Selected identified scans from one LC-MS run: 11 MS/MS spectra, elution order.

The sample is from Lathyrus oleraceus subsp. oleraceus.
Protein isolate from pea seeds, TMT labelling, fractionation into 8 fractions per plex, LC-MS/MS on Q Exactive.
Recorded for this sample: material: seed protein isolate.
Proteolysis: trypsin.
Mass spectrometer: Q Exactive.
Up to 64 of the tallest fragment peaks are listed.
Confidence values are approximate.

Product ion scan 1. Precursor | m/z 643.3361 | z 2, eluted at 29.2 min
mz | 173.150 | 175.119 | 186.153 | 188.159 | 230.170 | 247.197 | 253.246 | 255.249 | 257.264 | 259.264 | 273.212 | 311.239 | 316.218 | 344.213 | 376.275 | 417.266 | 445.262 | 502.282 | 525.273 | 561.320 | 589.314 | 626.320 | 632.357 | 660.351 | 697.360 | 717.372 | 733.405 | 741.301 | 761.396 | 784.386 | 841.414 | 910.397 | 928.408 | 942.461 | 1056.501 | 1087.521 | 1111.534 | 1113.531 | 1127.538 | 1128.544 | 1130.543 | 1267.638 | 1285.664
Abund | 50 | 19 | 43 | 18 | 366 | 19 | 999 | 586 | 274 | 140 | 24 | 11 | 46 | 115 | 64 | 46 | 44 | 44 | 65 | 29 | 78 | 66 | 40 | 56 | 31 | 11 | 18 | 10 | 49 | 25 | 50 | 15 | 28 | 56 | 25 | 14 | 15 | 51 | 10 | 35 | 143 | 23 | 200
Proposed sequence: [+229.1629]-NTGSATC[+45.9877]K[+229.1629], probability 0.90
Labelled peaks: whole tag at 230.170, p at 1285.664, b1 at 344.213, b4 at 589.314, y3 at 626.320, y2 at 525.273, y1 at 376.275, b5 at 660.351, y7 at 942.461, y6 at 841.414, b6 at 761.396, a1 at 316.218, a2 at 417.266, b3 at 502.282, b2 at 445.262, a5 at 632.357, y4 at 697.360, a4 at 561.320, y5 at 784.386, a6 at 733.405, b7 at 910.397

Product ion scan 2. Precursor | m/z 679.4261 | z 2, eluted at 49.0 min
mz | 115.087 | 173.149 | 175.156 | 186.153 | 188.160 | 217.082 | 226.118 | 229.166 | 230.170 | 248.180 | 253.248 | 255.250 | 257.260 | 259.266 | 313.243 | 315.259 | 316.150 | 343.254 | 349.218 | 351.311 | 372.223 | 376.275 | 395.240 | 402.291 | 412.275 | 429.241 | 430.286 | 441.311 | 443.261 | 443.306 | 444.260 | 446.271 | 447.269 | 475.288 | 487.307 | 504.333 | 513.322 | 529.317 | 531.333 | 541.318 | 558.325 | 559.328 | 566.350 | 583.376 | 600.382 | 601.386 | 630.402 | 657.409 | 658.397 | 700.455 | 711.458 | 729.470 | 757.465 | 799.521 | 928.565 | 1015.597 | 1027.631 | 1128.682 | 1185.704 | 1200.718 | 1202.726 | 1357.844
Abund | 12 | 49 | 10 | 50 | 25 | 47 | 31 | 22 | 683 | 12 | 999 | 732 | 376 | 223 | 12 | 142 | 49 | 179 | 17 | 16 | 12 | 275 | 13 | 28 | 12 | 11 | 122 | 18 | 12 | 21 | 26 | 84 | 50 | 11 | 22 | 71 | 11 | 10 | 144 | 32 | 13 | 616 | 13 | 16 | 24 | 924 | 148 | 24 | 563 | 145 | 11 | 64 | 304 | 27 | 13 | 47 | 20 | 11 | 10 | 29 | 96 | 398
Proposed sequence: (+229.16)-LSEVVPQK(+229.16), probability 0.99
Labelled peaks: y3 at 601.386, whole tag at 230.170, b3 at 559.328, b4 at 658.397, p at 1357.844, b5 at 757.465, y1 at 376.275, b1 at 343.254, a4 at 630.402, y4 at 700.455, a3 at 531.333, a1 at 315.259, b2 at 430.286, y2 at 504.333, a5 at 729.470, int(SEV) at 316.150, y7 at 1015.597, int(SE) at 217.082, b3-H2O at 541.318, int(PQ) at 226.118, a2 at 402.291, y5 at 799.521, y2-NH3 at 487.307, y3-H2O at 583.376, y6 at 928.565, b2-H2O at 412.275

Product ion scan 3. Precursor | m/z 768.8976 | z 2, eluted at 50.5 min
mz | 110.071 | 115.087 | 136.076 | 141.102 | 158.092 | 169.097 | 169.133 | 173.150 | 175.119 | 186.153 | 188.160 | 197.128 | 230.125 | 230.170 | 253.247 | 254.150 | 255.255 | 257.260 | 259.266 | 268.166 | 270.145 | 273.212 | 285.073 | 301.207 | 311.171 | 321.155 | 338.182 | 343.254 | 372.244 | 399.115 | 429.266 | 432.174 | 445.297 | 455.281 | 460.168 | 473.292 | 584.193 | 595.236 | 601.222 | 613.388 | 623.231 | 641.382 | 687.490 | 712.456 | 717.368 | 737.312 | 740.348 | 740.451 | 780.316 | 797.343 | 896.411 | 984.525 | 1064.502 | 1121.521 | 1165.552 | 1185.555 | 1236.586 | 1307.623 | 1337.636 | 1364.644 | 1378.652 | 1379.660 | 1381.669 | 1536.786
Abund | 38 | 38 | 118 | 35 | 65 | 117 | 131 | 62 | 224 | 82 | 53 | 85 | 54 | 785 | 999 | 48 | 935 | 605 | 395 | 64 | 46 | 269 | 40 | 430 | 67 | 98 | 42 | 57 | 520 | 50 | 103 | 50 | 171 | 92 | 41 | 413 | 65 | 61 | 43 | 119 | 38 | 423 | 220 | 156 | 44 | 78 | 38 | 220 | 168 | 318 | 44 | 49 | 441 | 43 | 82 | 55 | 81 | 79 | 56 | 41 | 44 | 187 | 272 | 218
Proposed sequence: [+229.1629]-AATPAVPVGGC[+45.9877]YR, probability 0.90
Labelled peaks: whole tag at 230.170, b2 at 372.244, y10 at 1064.502, b1 at 301.207, b5 at 641.382, b3 at 473.292, y7 at 797.343, a1 at 273.212, y1 at 175.119, b6 at 740.451, p at 1536.786, a3 at 445.297, y7-NH3 at 780.316, a6 at 712.456, a5 at 613.388, immonium Y at 136.076, y2-NH3 at 321.155, b3-H2O at 455.281, y11 at 1165.552, y12 at 1236.586, int(PVGG) at 311.171, y5-NH3 at 584.193, y1-NH3 at 158.092, int(PAV) at 268.166, int(PVG) at 254.150, int(ATP) at 270.145, y8 at 896.411, y5 at 601.222, y2 at 338.182, int(PVGGC[+45.9877]) at 460.168, int(PVGGC[+45.9877]Y) at 623.231

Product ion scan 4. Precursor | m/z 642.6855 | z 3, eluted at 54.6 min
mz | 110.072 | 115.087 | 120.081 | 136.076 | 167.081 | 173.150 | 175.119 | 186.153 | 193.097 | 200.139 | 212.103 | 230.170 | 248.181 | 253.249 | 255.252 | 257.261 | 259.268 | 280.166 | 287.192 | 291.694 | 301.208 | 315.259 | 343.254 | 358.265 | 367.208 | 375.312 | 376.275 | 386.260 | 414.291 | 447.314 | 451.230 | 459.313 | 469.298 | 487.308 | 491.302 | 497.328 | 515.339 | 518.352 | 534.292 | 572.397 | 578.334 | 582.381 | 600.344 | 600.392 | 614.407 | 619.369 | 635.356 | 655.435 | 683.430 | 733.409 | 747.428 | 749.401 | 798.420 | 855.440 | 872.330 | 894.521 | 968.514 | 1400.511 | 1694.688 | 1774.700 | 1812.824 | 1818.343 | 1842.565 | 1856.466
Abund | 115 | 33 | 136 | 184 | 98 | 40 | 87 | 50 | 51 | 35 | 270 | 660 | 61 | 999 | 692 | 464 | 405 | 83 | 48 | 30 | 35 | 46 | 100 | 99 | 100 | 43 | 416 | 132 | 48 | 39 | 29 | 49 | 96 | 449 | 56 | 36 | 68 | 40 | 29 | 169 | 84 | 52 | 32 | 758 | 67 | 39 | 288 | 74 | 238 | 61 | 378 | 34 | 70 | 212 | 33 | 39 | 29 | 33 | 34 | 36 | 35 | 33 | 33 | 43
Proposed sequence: (+229.16)-GVTLM(+15.99)PNIGYGSDK(+229.16), probability 0.99
Labelled peaks: b4 at 600.392, whole tag at 230.170, b3 at 487.308, y1 at 376.275, b5 at 747.428, y4 at 635.356, b5-CH4SO at 683.430, y6 at 855.440, immonium Y at 136.076, a4 at 572.397, b2 at 386.260, a2 at 358.265, b3-H2O at 469.298, y3 at 578.334, y5 at 798.420, y2 at 491.302, b4-H2O at 582.381, a3 at 459.313, b1 at 287.192, b7-CH4SO at 894.521

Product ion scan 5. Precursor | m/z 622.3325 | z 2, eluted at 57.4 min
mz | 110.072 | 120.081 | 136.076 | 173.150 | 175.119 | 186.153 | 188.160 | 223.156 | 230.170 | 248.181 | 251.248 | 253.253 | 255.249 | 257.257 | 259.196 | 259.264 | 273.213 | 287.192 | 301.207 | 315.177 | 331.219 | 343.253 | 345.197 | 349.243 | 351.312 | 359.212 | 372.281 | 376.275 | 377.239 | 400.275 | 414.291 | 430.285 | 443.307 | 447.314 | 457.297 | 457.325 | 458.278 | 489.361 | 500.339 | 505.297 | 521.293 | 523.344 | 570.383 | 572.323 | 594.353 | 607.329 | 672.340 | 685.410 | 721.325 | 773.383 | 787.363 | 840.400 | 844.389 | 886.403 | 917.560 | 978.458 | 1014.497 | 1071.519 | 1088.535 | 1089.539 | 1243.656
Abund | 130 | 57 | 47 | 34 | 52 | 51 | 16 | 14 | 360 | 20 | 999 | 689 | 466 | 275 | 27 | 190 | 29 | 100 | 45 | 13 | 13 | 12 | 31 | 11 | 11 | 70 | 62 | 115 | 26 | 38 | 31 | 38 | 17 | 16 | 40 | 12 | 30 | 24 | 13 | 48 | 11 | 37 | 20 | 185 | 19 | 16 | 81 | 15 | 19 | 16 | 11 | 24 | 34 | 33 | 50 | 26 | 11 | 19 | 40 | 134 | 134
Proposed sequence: [+229.1629]-GIGDC[+45.9877]FK[+229.1629], probability 0.90
Labelled peaks: whole tag at 230.170, b4 at 572.323, p at 1243.656, y1 at 376.275, b1 at 287.192, y3 at 672.340, a2 at 372.281, immonium F at 120.081, b3 at 457.297, b2 at 400.275, y2 at 523.344, y5 at 844.389, a1 at 259.196, b5 at 721.325, y4 at 787.363

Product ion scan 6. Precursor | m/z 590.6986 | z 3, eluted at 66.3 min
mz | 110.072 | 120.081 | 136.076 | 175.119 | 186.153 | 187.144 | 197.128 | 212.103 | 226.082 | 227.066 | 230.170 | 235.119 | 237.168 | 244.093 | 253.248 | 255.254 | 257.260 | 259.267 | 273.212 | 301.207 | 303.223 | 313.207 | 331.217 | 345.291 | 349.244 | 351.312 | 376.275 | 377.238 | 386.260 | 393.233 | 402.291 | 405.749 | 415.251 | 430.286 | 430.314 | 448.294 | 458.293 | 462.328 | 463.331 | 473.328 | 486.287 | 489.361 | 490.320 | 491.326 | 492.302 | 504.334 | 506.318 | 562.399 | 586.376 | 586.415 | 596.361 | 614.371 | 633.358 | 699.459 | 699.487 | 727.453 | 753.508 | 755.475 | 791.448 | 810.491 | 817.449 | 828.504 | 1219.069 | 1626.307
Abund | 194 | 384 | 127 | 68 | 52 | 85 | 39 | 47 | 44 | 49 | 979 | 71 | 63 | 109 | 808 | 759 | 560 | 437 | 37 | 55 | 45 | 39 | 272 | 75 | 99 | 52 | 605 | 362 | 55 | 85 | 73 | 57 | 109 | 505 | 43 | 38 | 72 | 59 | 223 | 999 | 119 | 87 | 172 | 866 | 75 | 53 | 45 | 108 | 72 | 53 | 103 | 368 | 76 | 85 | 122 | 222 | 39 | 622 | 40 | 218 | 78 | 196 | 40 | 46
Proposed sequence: (+229.16)-TVPSLTLQDIPK(+229.16), probability 0.99
Labelled peaks: y2 at 473.328, whole tag at 230.170, y1 at 376.275, b2 at 430.286, b4 at 614.371, b1 at 331.217, b5 at 727.453, b6-H2O at 810.491, b6 at 828.504, y5^2 at 415.251, b4-H2O at 596.361, a5 at 699.459, a2 at 402.291, a4 at 586.376, y2^2 at 237.168, y3 at 586.415, a1 at 303.223

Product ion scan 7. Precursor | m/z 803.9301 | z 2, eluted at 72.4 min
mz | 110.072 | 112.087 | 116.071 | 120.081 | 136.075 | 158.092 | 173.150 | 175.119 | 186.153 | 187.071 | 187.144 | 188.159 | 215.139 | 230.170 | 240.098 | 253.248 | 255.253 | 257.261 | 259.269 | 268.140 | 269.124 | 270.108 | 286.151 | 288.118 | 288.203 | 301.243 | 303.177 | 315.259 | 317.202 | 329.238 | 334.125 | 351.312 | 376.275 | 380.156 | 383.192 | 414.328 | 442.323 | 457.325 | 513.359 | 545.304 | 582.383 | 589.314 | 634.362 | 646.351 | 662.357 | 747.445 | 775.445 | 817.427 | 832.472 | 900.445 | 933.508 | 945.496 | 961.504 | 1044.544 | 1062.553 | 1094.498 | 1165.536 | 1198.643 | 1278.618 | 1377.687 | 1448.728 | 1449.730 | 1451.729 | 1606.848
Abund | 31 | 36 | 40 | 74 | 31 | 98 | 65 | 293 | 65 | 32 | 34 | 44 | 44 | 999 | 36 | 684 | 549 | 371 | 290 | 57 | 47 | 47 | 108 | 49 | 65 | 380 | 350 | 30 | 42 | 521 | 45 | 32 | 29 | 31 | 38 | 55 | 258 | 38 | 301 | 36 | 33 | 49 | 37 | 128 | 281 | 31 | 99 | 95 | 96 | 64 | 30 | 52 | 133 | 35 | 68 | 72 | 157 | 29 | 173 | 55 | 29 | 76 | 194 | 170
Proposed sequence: [+229.1629]-VIAC[+45.9877]IGETLEQR, probability 0.90
Labelled peaks: whole tag at 230.170, b1 at 329.238, a1 at 301.243, y2 at 303.177, b3 at 513.359, y1 at 175.119, b4 at 662.357, b2 at 442.323, y11 at 1278.618, p at 1606.848, y10 at 1165.536, b7 at 961.504, y5 at 646.351, y2-NH3 at 286.151, b5 at 775.445, y1-NH3 at 158.092, y9 at 1094.498, b8 at 1062.553, a2 at 414.328, y8 at 945.496, int(GET) at 288.118, int(GET-H2O) at 270.108, int(IAC[+45.9877]) at 334.125, int(TL) at 215.139, a4 at 634.362, immonium R-NH3 at 112.087, y4 at 545.304, b8-H2O at 1044.544, int(TL-CO) at 187.144, int(GE) at 187.071, a5 at 747.445, a7 at 933.508

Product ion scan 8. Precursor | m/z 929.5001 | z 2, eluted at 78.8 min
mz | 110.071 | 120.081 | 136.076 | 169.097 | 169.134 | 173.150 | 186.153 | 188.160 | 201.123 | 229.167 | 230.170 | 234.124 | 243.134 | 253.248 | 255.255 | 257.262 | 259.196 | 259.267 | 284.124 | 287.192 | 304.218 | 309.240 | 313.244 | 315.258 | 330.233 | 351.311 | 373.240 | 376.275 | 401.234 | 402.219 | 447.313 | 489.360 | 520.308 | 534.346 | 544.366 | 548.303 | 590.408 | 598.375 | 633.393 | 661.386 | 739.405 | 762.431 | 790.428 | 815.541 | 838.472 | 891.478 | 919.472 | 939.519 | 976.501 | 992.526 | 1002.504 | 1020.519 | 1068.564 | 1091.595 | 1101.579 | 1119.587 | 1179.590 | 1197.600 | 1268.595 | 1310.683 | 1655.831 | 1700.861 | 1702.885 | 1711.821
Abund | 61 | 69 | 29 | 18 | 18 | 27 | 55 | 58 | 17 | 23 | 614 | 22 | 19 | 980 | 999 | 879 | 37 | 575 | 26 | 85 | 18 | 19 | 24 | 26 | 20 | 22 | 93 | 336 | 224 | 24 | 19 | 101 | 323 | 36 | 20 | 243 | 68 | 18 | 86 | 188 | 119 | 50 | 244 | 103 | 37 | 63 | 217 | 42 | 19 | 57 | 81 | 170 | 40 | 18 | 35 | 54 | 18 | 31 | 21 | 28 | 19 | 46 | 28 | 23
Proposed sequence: [+229.1629]-GNFLEETVC[+45.9877]TLK[+229.1629], probability 0.90
Labelled peaks: whole tag at 230.170, y1 at 376.275, a3 at 520.308, b5 at 790.428, b3 at 548.303, b2 at 401.234, b6 at 919.472, b4 at 661.386, b7 at 1020.519, y4 at 739.405, y2 at 489.360, a2 at 373.240, a4 at 633.393, b1 at 287.192, b7-H2O at 1002.504, immonium F at 120.081, y3 at 590.408, a6 at 891.478, a7 at 992.526, b8 at 1119.587, a5 at 762.431, y6 at 939.519, y7 at 1068.564, y5 at 838.472, a1 at 259.196, b8-H2O at 1101.579, y8 at 1197.600, y9 at 1310.683, b9 at 1268.595, a8 at 1091.595, y8-H2O at 1179.590

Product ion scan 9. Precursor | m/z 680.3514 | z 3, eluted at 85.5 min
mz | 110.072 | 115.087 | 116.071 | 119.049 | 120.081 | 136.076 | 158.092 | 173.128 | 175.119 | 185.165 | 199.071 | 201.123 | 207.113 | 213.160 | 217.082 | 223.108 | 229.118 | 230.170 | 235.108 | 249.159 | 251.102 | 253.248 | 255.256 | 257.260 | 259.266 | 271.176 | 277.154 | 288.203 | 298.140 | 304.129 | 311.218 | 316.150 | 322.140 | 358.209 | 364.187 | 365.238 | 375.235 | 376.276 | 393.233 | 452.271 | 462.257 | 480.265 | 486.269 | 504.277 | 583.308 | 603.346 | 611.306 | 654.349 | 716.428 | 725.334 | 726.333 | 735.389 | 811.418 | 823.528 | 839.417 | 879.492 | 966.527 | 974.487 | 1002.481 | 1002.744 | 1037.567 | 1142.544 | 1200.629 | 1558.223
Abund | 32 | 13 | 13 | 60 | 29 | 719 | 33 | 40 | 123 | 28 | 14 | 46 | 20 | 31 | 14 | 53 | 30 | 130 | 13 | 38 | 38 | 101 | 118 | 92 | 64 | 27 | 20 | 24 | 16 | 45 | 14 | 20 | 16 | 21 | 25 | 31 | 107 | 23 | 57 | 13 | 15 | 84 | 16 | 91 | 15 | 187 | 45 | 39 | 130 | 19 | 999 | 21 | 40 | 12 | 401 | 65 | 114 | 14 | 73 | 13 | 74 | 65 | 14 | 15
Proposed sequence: (+229.16)-YSMDLYASYIVESLR, probability 0.99
Labelled peaks: b4 at 726.333, immonium Y at 136.076, b5 at 839.417, y5 at 603.346, whole tag at 230.170, y6 at 716.428, y1 at 175.119, y8 at 966.527, y3 at 375.235, y4 at 504.277, b2 at 480.265, y9 at 1037.567, b6 at 1002.481, y7 at 879.492, b8-H2O at 1142.544, b1 at 393.233, int(SY-CO) at 223.108, int(SL) at 201.123, b3 at 611.306, int(YAS-H2O) at 304.129, a5 at 811.418, int(SL-CO) at 173.128, int(SY) at 251.102, int(LY-CO) at 249.159, y1-NH3 at 158.092, a1 at 365.238, int(IV) at 213.160, int(DL) at 229.118, int(IV-CO) at 185.165, y2-NH3 at 271.176, int(SYI) at 364.187, y2 at 288.203, y3-NH3 at 358.209, int(YA-CO) at 207.113, int(VES) at 316.150, int(LY) at 277.154, int(VES-H2O) at 298.140, y4-H2O at 486.269, int(YAS) at 322.140, b2-H2O at 462.257, a3 at 583.308, a6 at 974.487, int(ES-H2O) at 199.071, y10 at 1200.629, int(ES) at 217.082, int(YA) at 235.108, a2 at 452.271

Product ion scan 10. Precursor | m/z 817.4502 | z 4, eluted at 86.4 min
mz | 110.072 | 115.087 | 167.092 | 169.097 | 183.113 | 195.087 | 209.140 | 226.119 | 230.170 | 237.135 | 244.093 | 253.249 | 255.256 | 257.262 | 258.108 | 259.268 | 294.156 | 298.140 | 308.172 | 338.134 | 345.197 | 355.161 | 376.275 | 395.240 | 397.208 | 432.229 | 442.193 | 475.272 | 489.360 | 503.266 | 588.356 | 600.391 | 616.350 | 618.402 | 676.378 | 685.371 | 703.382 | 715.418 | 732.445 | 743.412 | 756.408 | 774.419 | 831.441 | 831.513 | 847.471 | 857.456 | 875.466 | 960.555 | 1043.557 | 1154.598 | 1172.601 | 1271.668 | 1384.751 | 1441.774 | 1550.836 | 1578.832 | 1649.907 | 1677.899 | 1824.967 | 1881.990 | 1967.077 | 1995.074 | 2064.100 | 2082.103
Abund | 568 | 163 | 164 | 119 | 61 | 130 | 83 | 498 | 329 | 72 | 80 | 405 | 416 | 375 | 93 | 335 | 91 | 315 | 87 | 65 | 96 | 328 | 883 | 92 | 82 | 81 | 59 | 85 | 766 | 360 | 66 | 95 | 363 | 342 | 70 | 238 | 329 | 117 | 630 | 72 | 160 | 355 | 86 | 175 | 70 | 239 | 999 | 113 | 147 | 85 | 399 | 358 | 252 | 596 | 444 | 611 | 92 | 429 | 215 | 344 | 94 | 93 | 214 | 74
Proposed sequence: (+229.16)-DSAISATPAEVLGHVFGLSPQEVNELK(+229.16), probability 0.99
Labelled peaks: b7 at 875.466, y1 at 376.275, y2 at 489.360, y4 at 732.445, b14 at 1578.832, b13 at 1441.774, immonium H at 110.072, int(PQ) at 226.119, a14 at 1550.836, b15 at 1677.899, b10 at 1172.601, b4 at 616.350, b3 at 503.266, b11 at 1271.668, b6 at 774.419, b17 at 1881.990, y3 at 618.402, whole tag at 230.170, b5 at 703.382, int(PQE) at 355.161, int(PAE) at 298.140, b12 at 1384.751, b7-H2O at 857.456, b5-H2O at 685.371, b16 at 1824.967, b19-H2O at 2064.100, y5 at 831.513, int(GH-CO) at 167.092, b6-H2O at 756.408, b9 at 1043.557, int(GH) at 195.087, int(PA) at 169.097, y4-NH3 at 715.418, y6 at 960.555, b1 at 345.197, y3-H2O at 600.391, a18 at 1967.077, int(QE) at 258.108, b18 at 1995.074, a15 at 1649.907, int(GHV) at 294.156, int(LGH) at 308.172, b10-H2O at 1154.598, a3 at 475.272, int(HV-CO) at 209.140, int(PAEV) at 397.208, b2 at 432.229, int(NE) at 244.093, b19 at 2082.103, int(HV) at 237.135, a7 at 847.471, a4 at 588.356, int(SPQE) at 442.193

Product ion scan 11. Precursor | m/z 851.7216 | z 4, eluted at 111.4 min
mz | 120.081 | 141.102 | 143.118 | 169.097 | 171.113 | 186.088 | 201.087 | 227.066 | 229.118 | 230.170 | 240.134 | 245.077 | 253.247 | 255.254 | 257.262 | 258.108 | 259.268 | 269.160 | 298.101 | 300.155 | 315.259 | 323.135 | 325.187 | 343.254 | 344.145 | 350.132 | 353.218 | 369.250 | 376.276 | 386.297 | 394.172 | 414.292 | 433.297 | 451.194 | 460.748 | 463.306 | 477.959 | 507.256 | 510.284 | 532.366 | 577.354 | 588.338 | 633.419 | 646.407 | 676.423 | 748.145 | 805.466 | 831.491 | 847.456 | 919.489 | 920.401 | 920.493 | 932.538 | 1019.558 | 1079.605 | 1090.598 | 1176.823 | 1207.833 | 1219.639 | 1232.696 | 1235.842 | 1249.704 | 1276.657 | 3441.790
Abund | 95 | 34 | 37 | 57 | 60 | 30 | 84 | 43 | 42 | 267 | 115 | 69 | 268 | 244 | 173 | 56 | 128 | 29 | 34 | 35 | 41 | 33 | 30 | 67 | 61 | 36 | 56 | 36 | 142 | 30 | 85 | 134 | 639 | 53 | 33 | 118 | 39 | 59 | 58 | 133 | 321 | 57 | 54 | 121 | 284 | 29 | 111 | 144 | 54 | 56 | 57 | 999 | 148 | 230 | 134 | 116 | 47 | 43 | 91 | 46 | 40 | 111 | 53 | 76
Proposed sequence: (+229.16)-IAYVEDVAEGLENGPAALIGLFTGQNVGK(+229.16), probability 0.99
Labelled peaks: b6 at 920.493, y2 at 433.297, b3 at 577.354, b4 at 676.423, whole tag at 230.170, b7 at 1019.558, y7 at 932.538, y6 at 831.491, y1 at 376.276, y8 at 1079.605, b2 at 414.292, y3 at 532.366, y4 at 646.407, b8 at 1090.598, int(PAA) at 240.134, b5 at 805.466, y10 at 1249.704, immonium F at 120.081, b9 at 1219.639, int(AE) at 201.087, int(ED) at 245.077, b1 at 343.254, int(VED) at 344.145, int(VA) at 171.113, int(PA) at 169.097, y9-NH3^2 at 588.338, int(AEG) at 258.108, int(PAAL) at 353.218, p-NH3^4 at 847.456, b10 at 1276.657, int(ED-H2O) at 227.066, int(VE) at 229.118, a1 at 315.259, int(VA-CO) at 143.118, int(AALI) at 369.250, int(VAE) at 300.155, int(PA-CO) at 141.102, a2 at 386.297, int(GQ) at 186.088